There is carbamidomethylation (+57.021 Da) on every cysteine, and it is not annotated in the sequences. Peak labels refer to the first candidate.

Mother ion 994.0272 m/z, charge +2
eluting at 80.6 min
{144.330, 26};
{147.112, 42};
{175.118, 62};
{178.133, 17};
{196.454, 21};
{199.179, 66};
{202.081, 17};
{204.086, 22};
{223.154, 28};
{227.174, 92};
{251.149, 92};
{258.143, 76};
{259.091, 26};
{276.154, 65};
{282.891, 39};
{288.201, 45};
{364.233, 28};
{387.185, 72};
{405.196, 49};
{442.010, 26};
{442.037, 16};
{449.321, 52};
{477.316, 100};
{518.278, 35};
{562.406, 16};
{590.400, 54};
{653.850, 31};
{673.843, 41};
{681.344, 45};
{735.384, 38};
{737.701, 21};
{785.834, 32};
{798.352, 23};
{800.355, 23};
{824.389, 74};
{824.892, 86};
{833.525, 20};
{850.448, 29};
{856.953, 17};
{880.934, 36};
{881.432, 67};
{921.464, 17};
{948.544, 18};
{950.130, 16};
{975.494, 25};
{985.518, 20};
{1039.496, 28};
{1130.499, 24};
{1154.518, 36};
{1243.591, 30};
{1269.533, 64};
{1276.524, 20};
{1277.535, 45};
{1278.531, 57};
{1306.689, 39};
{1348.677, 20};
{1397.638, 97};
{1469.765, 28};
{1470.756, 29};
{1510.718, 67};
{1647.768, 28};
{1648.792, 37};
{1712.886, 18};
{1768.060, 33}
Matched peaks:
  147.112 y1
  276.154 y2
  405.196 y3
  518.278 y4
  681.344 y5
  1039.496 y8
  1154.518 y9
  1269.533 y10
  1397.638 y11
  1510.718 y12
  1647.768 y13
  824.389 y13^2+
  880.934 y14^2+
  227.174 b2
  477.316 b4
  590.400 b5
  833.525 b7
  948.544 b8
  1306.689 b11
  653.850 b11^2+
  1469.765 b12
  735.384 b12^2+
  258.143 y2-H2O
  387.185 y3-H2O
  199.179 a2
  449.321 a4
  562.406 a5
  985.518 precursor-NH3^2+
  223.154 LH-CO internal
  251.149 LH internal
  259.091 EE internal
  364.233 ILH internal
  824.892 y13^2+ isotope
  881.432 y14^2+ isotope
  1470.756 b12 isotope
Shortlist:
#1 IILHLKDDQTEYIEEK | 99%
Formula: C89H143N21O30 | Calculated mass: 1986.0310 Da | Backbone bonds with an ion: 12 of 15 | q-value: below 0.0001 | Observed mass: 1986.040 Da

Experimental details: In terms of species, the sample is from Sparus aurata. Experimental condition: material: skin mucus; treatment: hypoxia. Proteins were proteolysed with trypsin. MS instrument: Q Exactive.